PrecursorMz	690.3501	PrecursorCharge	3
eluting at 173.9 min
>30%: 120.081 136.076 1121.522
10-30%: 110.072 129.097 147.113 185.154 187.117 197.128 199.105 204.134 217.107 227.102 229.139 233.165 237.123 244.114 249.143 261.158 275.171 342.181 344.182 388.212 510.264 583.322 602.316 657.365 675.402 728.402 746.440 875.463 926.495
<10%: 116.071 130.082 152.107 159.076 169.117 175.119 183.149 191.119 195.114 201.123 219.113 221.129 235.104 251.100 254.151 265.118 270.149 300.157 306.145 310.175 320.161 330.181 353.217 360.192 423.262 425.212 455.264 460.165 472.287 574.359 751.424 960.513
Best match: (-17.03)-QLYLTYTNEDVATSVIAGK - strong, 90%
Precursor error: -3.9 ppm
Matched intensity: 27%
Bond coverage: 8 of 18
Protein: Major outer membrane protein (porA, P80672)
Residues: 111-129
Neutral mass: 2068.028 Da
Labelled peaks: 136.076 is Imm-Y; 275.171 is y3+; 746.440 is y8+; 147.113 is y1+; 602.316 is b5+; 675.402 is y7+; 204.134 is y2+; 197.128 is a2+; 360.192 is a3+; 574.359 is y6+; 423.262 is y9++; 460.165 is int(TNED)

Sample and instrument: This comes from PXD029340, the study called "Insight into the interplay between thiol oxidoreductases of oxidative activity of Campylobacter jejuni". Sample: Campylobacter jejuni subsp. jejuni 81116. Sample conditions: strain: 81116; genome: CP000814; material: cells; extract: periplasmic proteins (osmotic shock, TCA precipitation); medium: BHI with 5% fetal bovine serum; time: 16-18 h; setting: microaerobic, 37 °C. enzyme=trypsin. For these measurements the instrument was Q Exactive.